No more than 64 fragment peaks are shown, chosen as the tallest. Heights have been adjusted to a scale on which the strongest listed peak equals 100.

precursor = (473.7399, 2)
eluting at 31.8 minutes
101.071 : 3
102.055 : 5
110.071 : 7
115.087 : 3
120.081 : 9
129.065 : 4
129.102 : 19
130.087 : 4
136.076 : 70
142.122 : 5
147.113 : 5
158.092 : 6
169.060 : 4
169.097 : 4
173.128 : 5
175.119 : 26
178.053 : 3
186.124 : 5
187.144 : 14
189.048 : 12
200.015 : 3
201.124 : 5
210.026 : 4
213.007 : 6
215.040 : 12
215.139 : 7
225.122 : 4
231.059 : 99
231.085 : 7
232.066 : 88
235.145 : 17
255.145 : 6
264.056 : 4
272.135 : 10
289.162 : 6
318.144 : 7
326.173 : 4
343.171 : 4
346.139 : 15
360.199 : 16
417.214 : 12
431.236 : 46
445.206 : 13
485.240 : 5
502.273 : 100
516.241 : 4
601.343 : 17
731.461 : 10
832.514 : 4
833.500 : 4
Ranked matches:
1. (-17.03)-QAYVAAANR, 99%
Mods: cyclisation to pyroglutamate on the N-terminus
Calculated monoisotopic mass: 945.4668 Da
Mass error: -1.7 ppm
Explained intensity: 47%
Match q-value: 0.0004
Measured neutral mass: 945.465 Da
Order not shown by the fragments: Q1-Y3
Matched peaks: [(101.071, "Imm-Q"), (136.076, "Imm-Y"), (158.092, "y1-NH3"), (175.119, "y1"), (272.135, "y2-NH3"), (289.162, "y2"), (318.144, "a3"), (343.171, "y3-NH3"), (346.139, "b3"), (360.199, "y3"), (417.214, "a4"), (431.236, "y4"), (445.206, "b4"), (502.273, "y5"), (516.241, "b5"), (601.343, "y6")]

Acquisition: Digestion: trypsin.